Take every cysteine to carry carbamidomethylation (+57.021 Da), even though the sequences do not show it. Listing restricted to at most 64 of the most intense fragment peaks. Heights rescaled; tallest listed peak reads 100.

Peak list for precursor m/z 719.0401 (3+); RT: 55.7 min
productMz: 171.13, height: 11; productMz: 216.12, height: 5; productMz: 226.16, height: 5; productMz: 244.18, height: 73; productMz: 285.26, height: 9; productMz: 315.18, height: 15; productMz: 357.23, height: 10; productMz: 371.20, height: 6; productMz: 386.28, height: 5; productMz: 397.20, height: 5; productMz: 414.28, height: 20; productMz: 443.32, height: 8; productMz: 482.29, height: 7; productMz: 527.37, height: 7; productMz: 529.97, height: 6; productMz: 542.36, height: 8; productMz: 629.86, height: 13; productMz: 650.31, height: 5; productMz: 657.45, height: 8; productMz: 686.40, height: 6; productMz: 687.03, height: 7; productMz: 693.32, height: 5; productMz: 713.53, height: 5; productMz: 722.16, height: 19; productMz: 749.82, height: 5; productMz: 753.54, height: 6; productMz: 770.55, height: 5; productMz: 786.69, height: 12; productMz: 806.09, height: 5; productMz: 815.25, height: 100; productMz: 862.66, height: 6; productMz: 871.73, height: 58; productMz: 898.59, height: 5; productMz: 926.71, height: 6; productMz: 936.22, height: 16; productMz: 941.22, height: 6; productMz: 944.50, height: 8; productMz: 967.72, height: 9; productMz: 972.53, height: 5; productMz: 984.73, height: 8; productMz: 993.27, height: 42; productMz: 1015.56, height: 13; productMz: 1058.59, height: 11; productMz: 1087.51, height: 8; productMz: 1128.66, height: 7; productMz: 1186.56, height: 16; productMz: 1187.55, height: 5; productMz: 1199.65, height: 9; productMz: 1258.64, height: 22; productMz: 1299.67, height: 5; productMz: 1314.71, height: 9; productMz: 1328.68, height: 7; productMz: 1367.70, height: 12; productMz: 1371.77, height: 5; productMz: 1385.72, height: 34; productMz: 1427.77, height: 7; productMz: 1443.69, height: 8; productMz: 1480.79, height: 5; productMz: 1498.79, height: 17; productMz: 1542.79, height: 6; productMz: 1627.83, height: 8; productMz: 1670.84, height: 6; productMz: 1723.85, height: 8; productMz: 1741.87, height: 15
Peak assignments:
mz,ion
244.18,y2
315.18,y3
443.32,y4
542.36,y5
657.45,y6
770.55,y7
898.59,y8
1058.59,y9
529.97,y9(2+)
1258.64,y11
1371.77,y12
686.40,y12(2+)
722.16,y13(2+)
786.69,y14(2+)
815.25,y15(2+)
1741.87,y16
871.73,y16(2+)
936.22,y17(2+)
993.27,y18(2+)
171.13,b2
285.26,b3
414.28,b4
527.37,b5
357.23,b7(2+)
1385.72,b13
693.32,b13(2+)
1498.79,b14
749.82,b14(2+)
226.16,y2-H2O
753.54,y7-NH3
806.09,y15-H2O(2+)
1723.85,y16-H2O
862.66,y16-H2O(2+)
397.20,b4-NH3
1367.70,b13-H2O
1480.79,b14-H2O
Candidate: AVNELGEAIAECKLDVKAPQ
P(correct): 99%
Modifications: only the fixed ones; Elemental formula: C92H155N25O32S; Share of listed intensity explained: 74%; Species: Pogona vitticeps; Precursor neutral mass: 2154.098 Da; Residues the ladder does not order: A1-V2, A10-E11, P19-Q20

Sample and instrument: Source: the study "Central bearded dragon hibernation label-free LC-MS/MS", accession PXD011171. The sample was sourced from Pogona vitticeps. Enzyme: trypsin. Acquired on Orbitrap Fusion Lumos. Fragment masses are of low resolution, good to about 0.5 m/z.